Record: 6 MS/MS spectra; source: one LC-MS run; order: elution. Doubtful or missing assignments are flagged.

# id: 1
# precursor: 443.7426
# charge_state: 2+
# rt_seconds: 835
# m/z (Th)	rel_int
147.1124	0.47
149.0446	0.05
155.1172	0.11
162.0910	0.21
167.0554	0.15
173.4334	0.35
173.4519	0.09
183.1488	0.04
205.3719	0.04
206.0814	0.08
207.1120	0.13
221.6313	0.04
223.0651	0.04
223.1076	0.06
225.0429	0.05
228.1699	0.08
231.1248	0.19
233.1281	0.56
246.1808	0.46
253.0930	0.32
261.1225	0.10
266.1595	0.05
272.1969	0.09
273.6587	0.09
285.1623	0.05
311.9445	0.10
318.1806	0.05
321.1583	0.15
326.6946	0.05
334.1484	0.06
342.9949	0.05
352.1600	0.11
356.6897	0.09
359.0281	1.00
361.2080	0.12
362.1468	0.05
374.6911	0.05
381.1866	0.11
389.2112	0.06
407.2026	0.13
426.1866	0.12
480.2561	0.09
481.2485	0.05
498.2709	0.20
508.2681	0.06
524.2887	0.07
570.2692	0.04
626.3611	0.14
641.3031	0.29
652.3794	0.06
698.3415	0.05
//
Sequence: [Delta:H(2)C(2)]-AYKHDVK
Confidence: 85%
Precursor error: -0.2 ppm
Cleavages seen: 5 of 6
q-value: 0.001
Explained peaks: 147.1124 y1, 228.1699 y2-H2O, 233.1281 a2, 246.1808 y2, 261.1225 b2, 321.1583 b5++, 352.1600 int. HDV, 361.2080 y3, 381.1866 int. KHD, 480.2561 y4-H2O, 498.2709 y4, 508.2681 b4-H2O, 626.3611 y5, 641.3031 b5

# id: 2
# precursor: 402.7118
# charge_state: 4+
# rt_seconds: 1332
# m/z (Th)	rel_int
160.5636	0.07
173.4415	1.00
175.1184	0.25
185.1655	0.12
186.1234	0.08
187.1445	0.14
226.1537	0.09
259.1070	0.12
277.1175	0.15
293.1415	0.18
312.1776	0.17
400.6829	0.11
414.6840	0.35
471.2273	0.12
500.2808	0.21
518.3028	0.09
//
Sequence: [Acetyl]-RRDDNELLLEHR
Confidence: 35%
Explained peaks: 175.1184 y1, 293.1415 b4++, 312.1776 y2, 414.6840 b6++, 471.2273 b7++

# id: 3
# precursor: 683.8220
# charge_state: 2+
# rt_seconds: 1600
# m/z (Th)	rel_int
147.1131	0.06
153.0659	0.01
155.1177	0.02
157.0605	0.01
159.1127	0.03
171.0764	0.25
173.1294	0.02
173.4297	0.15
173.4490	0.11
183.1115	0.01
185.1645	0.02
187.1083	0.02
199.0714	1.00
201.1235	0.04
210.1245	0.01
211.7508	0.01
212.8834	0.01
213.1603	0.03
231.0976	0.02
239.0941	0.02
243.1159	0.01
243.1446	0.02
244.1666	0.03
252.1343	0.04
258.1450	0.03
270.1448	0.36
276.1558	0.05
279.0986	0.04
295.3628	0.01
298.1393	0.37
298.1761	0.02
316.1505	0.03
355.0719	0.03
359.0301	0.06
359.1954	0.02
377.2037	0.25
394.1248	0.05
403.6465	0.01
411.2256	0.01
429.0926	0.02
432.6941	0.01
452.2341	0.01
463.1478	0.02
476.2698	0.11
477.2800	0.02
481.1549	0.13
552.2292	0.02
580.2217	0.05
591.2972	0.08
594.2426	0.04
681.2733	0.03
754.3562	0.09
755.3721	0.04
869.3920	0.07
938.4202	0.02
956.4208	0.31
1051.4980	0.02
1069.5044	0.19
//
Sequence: [Delta:H(2)C(2)]-DGVISDYDVTEK
Confidence: 90%
Precursor error: -0.4 ppm
Cleavages seen: 10 of 11
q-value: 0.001
Explained peaks: 147.1131 y1, 171.0764 a2, 173.1294 int. IS-CO, 183.1115 int. IS-H2O, 185.1645 int. VI-CO, 199.0714 b2, 201.1235 int. IS, 213.1603 int. VI, 231.0976 int. TE, 258.1450 y2-H2O, 270.1448 a3, 276.1558 y2, 279.0986 int. DY, 298.1393 b3, 316.1505 int. ISD, 359.1954 y3-H2O, 377.2037 y3, 394.1248 int. DYD, 411.2256 b4, 476.2698 y4, 481.1549 int. SDYD, 591.2972 y5, 754.3562 y6, 869.3920 y7, 938.4202 y8-H2O, 956.4208 y8, 1051.4980 y9-H2O, 1069.5044 y9

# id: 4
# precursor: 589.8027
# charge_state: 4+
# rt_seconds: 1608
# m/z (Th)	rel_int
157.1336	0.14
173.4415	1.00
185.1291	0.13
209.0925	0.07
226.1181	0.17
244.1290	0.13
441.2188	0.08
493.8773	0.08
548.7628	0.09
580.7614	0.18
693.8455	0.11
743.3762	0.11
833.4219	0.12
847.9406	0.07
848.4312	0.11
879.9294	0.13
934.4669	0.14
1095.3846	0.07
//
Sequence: IAVNSLDGTVILSEHQDM[Oxidation]GKGR
Confidence: 30%
Other contenders: IAINSVDGTVILSEHQDM[Oxidation]GKGR, 25%
Explained peaks (best match): 157.1336 a2, 185.1291 b2, 548.7628 y10-CH4SO++, 580.7614 y10++, 693.8455 y12++, 743.3762 y13++, 879.9294 y16++

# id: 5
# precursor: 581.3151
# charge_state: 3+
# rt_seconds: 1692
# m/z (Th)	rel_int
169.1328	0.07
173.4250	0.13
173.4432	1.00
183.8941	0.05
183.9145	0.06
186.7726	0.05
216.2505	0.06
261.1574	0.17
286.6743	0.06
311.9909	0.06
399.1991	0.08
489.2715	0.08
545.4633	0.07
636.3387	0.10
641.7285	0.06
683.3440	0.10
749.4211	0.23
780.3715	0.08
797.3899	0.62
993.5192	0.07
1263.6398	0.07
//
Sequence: [Acetyl]-AAIRDNNPVIFVENK
Confidence: 35%
Explained peaks: 261.1574 y2, 399.1991 b7++, 489.2715 y4, 636.3387 y5, 683.3440 b6, 749.4211 y6, 780.3715 b7-NH3, 797.3899 b7, 993.5192 b9

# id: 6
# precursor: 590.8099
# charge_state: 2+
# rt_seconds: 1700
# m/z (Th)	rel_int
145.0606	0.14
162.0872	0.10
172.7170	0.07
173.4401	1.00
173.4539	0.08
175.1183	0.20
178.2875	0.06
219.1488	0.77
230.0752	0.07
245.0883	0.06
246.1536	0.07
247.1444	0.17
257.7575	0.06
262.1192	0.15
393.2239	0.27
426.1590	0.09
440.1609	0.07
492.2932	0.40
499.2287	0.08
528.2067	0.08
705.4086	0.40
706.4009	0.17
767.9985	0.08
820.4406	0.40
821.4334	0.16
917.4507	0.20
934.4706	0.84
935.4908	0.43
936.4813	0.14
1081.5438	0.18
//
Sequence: VFNN[Deamidated]NVVFAR
Confidence: 90%
Other contenders: VFNNN[Deamidated]VVFAR, 5%
Precursor error: +1.3 ppm
Cleavages seen: 8 of 9
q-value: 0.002
Explained peaks (best match): 175.1183 y1, 219.1488 a2, 230.0752 int. NN[Deamidated], 246.1536 y2, 247.1444 b2, 262.1192 int. FN, 393.2239 y3, 492.2932 y4, 705.4086 y6, 820.4406 y7, 917.4507 b8-H2O, 934.4706 y8, 1081.5438 y9

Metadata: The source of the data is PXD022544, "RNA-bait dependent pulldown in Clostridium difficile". The sample was prepared from Clostridioides difficile 630. Bait RNAs coupled to adaptor-biotin streptavidin Dynabeads M-270; lysate applied, washed, eluted with LDS sample buffer; LC-MS/MS on Orbitrap Fusion. Recorded for this sample: strain: 630; material: cell lysate; extract: RNA-bait pull-down eluate (streptavidin beads). Protein cleavage by trypsin. Fragmentation: HCD; instrument: Orbitrap Fusion.